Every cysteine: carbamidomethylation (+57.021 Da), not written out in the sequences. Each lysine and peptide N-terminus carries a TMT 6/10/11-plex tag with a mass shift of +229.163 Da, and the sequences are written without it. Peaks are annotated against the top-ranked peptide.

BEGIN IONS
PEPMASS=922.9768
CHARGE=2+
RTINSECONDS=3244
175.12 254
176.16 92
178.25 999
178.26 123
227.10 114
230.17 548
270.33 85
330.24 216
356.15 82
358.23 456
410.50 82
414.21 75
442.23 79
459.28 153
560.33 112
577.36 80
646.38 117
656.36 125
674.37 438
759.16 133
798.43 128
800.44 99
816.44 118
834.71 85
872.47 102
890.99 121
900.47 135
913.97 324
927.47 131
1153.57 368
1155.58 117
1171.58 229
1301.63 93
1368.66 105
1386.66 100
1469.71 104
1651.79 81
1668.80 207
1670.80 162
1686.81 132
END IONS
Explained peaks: no assignments
Peptide: no reliable match

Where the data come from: organism=Desulfitobacterium hafniense DCB-2. Sample details: strain: DCB-2; material: cells; extract: OFF-Gel peptide fraction; fraction: 02. Digestion enzyme: trypsin. Instrument = Orbitrap Fusion Lumos; fragmentation = HCD.